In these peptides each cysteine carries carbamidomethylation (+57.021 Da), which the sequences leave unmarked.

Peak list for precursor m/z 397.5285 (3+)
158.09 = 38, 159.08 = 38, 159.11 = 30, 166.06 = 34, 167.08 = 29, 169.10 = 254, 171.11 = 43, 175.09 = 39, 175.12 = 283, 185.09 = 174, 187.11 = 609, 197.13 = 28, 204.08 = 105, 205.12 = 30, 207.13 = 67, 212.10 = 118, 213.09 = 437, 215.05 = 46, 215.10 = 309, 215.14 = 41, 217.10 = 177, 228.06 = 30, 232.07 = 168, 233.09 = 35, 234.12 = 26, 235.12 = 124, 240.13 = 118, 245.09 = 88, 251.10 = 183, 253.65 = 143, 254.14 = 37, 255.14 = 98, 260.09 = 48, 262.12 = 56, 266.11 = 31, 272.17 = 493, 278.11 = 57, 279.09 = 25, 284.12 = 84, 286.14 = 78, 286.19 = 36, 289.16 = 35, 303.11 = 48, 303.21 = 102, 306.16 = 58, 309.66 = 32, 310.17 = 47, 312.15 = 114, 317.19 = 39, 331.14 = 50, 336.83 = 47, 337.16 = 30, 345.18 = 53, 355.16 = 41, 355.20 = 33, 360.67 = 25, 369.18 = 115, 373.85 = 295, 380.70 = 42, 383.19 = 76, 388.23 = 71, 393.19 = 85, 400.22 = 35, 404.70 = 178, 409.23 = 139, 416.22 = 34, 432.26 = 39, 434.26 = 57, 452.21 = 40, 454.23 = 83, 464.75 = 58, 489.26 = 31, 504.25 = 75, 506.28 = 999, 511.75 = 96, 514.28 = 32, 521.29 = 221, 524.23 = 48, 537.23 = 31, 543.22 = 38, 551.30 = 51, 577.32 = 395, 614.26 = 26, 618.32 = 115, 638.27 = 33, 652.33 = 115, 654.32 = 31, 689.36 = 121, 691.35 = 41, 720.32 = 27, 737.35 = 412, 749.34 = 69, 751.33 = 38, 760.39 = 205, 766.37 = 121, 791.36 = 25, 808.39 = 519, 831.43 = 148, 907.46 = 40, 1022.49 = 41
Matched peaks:
158.09	y1-NH3
169.10	b2
171.11	internal-VA
175.12	y1
185.09	internal-PD-CO
187.11	internal-DV-CO
204.08	internal-AC-CO
205.12	y3²⁺
207.13	internal-PH-CO
213.09	internal-PD
215.10	internal-DV
232.07	internal-AC
235.12	internal-PH
253.65	y4²⁺
255.14	y2-NH3
266.11	b3-H2O
272.17	y2
284.12	b3
286.14	internal-DVA
289.16	y5²⁺
303.11	internal-ACA
306.16	internal-APH
312.15	internal-PDV
331.14	internal-VAC
355.20	a4
360.67	y6-NH3²⁺
369.18	y6²⁺
373.85	y10³⁺
383.19	b4
404.70	y7²⁺
409.23	y3
454.23	b5
489.26	y4-NH3
506.28	y4
511.75	y9²⁺
543.22	internal-PDVAC
577.32	y5
614.26	b6
720.32	y6-NH3
737.35	y6
791.36	y7-NH3
808.39	y7
907.46	y8
1022.49	y9
Best hit: APDVACAPHPR
Probability: 99%
Chemical formula: C50H79N17O15S | Share of listed intensity explained: 67% | Protein: Benzoate-coenzyme A ligase, putative (SPO2069, Q5LRQ6) | Location: 125-135 | Precursor neutral mass: 1189.564 Da | Order taken from the database: none
Further peaks fit a co-eluting peptide: FNPAAAGEEKR (3+), giving b2 262.12, y2 303.21, y3 432.26, y5 618.32, y6 689.36, y7 760.39, y8 831.43

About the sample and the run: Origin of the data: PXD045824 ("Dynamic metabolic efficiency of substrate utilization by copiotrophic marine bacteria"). Organisms in this study: Alteromonas macleodii and Ruegeria pomeroyi DSS-3. Sample details: strain: DSS-3; material: cells; medium: glucose + acetate. Proteins were subjected to digestion with trypsin. The peptides were measured on Orbitrap Fusion.